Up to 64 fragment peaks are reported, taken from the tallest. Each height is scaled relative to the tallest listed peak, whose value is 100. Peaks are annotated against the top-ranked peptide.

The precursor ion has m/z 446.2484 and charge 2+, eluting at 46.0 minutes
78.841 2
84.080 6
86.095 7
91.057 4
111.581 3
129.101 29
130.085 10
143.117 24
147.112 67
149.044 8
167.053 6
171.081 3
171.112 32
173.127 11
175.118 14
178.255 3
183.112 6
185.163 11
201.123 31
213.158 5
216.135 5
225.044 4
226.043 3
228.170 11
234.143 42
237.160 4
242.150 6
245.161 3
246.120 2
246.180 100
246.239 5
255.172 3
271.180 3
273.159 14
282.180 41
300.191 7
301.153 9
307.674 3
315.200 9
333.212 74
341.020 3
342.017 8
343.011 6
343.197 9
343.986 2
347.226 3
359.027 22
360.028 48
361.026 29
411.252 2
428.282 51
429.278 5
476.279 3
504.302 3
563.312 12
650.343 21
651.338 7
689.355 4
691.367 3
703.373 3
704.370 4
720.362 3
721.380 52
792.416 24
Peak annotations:
y1 +R: 175.118
y4 +TSL: 476.279
y5 +S: 563.312
y6 +S: 650.343
y7 +A: 721.380
y8 +A: 792.416
b2 +VA: 171.112
b3 +A: 242.150
y7-18: 703.373
a2: 143.117
Imm-L/I: 86.095
Assignment: VAASSTSLR, 0.99
Elemental formula: C36H66N12O14
Share of listed intensity explained: 21%
Backbone bonds with an ion: 6 of 8
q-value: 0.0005
Measured neutral mass: 890.482 Da

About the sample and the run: Conditions of this sample: organism: Saccharomyces cerevisiae. Proteins were proteolysed with trypsin. Fragmentation was carried out by HCD.